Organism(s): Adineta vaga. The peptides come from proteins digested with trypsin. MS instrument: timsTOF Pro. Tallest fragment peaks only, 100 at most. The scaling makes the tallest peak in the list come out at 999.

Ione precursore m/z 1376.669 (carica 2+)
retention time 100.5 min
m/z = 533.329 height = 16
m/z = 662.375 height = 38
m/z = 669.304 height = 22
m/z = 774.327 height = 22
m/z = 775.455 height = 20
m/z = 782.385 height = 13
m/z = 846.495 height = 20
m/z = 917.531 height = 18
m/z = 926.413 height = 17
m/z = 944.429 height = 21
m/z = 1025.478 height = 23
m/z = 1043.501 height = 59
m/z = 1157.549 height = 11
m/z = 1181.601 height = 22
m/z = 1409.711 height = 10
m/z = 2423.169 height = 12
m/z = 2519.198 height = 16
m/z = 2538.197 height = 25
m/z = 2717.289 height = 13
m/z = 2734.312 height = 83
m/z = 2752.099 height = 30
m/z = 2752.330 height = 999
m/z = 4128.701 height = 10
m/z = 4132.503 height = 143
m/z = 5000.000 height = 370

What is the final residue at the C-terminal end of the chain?
Lysine, K.

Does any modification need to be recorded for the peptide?
The answer is no.

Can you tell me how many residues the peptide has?
25 residues in total.

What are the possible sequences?
TLDTNNDGLVNWTDFEAAIESIVSK - 99%

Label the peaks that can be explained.
* 533.33 = y5
* 662.38 = y6
* 774.33 = b7
* 775.46 = y7
* 846.50 = y8
* 917.53 = y9
* 926.41 = b9-H2O
* 944.43 = b9
* 1043.50 = b10
* 1157.55 = b11
* 1409.71 = y13
* 2423.17 = y22
* 2519.20 = b23
* 2538.20 = y23
* 2752.33 = precursor

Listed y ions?
y5, y6, y7, y8, y9, y13, y22 and y23.

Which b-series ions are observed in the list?
b7, b9, b10, b11 and b23.